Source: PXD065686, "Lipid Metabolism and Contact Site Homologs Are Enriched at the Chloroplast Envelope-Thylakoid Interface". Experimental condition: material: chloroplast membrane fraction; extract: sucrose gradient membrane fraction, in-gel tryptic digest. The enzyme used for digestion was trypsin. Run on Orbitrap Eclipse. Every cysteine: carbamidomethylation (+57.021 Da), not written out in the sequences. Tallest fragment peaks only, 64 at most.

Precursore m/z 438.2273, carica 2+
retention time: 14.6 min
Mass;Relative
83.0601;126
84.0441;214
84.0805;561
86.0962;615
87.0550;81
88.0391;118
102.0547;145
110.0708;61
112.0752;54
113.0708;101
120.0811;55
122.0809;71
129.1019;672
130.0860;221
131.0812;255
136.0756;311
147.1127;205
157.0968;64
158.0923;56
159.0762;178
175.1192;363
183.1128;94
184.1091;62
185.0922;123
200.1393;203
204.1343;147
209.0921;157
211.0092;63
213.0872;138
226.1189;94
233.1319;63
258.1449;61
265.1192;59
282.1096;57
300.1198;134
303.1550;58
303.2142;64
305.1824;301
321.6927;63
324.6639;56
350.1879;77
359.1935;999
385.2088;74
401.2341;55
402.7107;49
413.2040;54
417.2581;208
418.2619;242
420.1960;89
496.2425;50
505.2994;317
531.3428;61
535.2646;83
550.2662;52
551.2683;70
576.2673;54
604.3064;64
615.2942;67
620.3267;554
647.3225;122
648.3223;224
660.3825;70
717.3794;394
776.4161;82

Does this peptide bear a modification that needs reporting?
Nope.

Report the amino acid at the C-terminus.
Lysine, written K.

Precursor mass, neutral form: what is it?
The m/z less the proton mass (1.00728), all multiplied by 2, is 874.440 Da.

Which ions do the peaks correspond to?
147.1127 is y1 +K | 204.1343 is y2 +G | 305.1824 is y3 +T | 505.2994 is y5 +SI | 620.3267 is y6 +D | 717.3794 is y7 +P | 359.1935 is y7(2+) | 402.7107 is y8(2+) +S | 159.0762 is b2 +AS | 129.1019 is y1-18 | 130.0860 is y1-17 | 350.1879 is y7-18(2+) | 131.0812 is a2 | 157.0968 is internal SP-28 | 185.0922 is internal SP | 213.0872 is internal PD | 282.1096 is internal SPD-18 | 300.1198 is internal SPD | 413.2040 is internal PDSI | 84.0805 is K-17 immonium | 86.0962 is L/I immonium | 88.0391 is D immonium

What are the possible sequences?
ASPDSITGK, 99%

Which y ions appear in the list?
y1, y2, y3, y5, y6, y7 and y8.

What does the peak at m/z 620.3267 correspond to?
m/z: 620.3267 | Ion: y6 | Description: the last 6 residues (DSITGK), charge 1+

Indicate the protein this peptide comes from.
CP12 domain-containing protein (KIW84_064411, A0A9D4WA57, Pisum sativum), residues 110 to 118.

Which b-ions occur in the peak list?
b2.